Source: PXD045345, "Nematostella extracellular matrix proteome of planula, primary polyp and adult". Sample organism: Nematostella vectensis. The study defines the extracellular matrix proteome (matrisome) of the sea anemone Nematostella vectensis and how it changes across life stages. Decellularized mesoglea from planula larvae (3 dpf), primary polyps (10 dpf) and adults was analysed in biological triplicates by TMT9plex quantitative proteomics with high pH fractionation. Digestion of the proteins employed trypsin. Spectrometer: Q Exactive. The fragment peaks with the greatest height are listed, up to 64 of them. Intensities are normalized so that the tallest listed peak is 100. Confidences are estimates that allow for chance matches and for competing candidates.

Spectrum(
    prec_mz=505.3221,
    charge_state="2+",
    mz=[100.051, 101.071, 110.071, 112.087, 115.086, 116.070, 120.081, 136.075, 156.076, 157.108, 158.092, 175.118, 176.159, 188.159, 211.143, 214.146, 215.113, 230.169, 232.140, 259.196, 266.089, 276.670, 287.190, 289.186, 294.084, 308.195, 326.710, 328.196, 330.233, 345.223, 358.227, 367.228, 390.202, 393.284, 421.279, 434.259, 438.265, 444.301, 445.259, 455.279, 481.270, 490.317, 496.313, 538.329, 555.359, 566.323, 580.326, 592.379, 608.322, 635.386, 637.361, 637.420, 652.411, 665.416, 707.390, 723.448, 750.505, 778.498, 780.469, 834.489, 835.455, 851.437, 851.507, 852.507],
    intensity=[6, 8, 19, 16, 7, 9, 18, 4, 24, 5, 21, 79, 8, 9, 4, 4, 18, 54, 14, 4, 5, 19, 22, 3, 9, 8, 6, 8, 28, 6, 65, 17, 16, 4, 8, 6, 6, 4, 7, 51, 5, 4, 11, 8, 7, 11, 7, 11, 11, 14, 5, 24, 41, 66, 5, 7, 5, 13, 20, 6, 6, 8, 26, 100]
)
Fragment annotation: {"175.118": "y1 +R", "232.140": "y2 +G", "345.223": "y3 +I", "555.359": "y5 +PL", "652.411": "y6 +P", "326.710": "y6++", "723.448": "y7 +A", "287.190": "b1 +(+229.16)-G", "358.227": "b2 +A", "455.279": "b3 +P", "665.416": "b5 +PL", "778.498": "b6 +I", "157.108": "y1-H2O", "158.092": "y1-NH3", "215.113": "y2-NH3", "328.196": "y3-NH3", "538.329": "y5-NH3", "635.386": "y6-NH3", "259.196": "a1", "330.233": "a2", "637.420": "a5", "750.505": "a6", "496.313": "p-H2O++", "211.143": "internal-PL", "308.195": "internal-PPL", "421.279": "internal-PPLI", "112.087": "immonium R-NH3", "230.169": "cleaved tag"}
Peptide: (+229.16)-GAPPLIGR, very strong, 99%
Modified residues: a TMT 6/10/11-plex tag on the N-terminus; Molecular formula: C43[13C]4H81N12[15N]O11; Monoisotopic mass: 1008.6283 Da; Precursor error: +1.3 ppm; Intensity explained: 58%; Backbone bonds with an ion: 6 of 7; Protein: Sidoreflexin (NEMVEDRAFT_v1g238491, A7RIC2); Location: 173-180; Measured neutral mass: 1008.630 Da; Order not fixed by the main ion series: P4-L5